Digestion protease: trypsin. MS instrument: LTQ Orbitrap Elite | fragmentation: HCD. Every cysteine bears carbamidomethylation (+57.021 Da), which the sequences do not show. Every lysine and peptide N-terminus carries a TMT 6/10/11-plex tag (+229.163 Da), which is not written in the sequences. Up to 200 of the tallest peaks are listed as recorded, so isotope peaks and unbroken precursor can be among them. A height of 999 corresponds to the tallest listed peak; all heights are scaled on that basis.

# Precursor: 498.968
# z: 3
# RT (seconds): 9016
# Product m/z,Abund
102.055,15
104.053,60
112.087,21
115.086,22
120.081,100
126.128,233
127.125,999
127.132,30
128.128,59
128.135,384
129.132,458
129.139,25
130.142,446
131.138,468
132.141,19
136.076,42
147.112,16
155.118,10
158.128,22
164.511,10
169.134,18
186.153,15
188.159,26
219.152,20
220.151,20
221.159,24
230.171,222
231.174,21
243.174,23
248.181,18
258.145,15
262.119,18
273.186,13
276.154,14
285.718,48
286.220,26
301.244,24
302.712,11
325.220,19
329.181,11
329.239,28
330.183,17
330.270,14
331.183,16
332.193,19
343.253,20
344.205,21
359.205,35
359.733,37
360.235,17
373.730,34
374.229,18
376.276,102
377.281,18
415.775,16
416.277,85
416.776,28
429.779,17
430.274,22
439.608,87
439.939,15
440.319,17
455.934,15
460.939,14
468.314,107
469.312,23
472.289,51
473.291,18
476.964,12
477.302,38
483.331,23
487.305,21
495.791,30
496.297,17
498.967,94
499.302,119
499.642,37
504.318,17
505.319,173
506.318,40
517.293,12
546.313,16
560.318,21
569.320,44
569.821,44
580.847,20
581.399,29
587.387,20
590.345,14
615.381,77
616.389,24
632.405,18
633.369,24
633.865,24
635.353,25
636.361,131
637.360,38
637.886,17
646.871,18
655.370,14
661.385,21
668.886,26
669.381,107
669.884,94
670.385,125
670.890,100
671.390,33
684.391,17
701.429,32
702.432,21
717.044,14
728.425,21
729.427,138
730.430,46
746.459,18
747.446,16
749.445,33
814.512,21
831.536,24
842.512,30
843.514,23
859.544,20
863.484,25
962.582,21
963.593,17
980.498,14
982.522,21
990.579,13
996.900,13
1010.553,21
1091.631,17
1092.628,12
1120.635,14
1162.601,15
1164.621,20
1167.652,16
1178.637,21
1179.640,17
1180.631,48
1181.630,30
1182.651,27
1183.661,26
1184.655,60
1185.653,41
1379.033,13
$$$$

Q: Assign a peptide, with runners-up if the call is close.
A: VRFNLMEK
Probability: 99%

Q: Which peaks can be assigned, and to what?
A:
102.055  imm. E
104.053  imm. M
112.087  imm. R-NH3
120.081  imm. F
126.128  reporter
127.125  reporter
127.132  reporter
128.128  reporter
128.135  reporter
129.132  reporter
129.139  reporter
130.142  reporter
131.138  reporter
132.141  reporter isotope
230.171  intact tag
231.174  intact tag isotope
243.174  b2++
301.244  a1+
329.239  b1+
373.730  b4++
374.229  b4++ isotope
376.276  y1+
377.281  y1+ isotope
430.274  b5++
468.314  b2-NH3+
487.305  y2-H2O+
495.791  b6++
496.297  b6++ isotope
498.967  prec+++
499.302  prec+++ isotope
505.319  y2+
506.318  y2+ isotope
560.318  b7++
615.381  b3-NH3+
616.389  b3-NH3+ isotope
632.405  b3+
636.361  y3+
637.360  y3+ isotope
729.427  b4-NH3+
730.430  b4-NH3+ isotope
746.459  b4+
749.445  y4+
831.536  a5+
842.512  b5-NH3+
843.514  b5-NH3+ isotope
859.544  b5+
863.484  y5+
962.582  a6+
963.593  a6+ isotope
990.579  b6+
1010.553  y6+

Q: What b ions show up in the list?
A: b1, b2, b3, b4, b5, b6 and b7.

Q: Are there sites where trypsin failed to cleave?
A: n = 1; after R2.

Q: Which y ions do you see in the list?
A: y1, y2, y3, y4, y5 and y6.

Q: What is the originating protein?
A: Splicing factor 3B subunit 5 (Sf3b5, Q923D4), residues 64 to 71.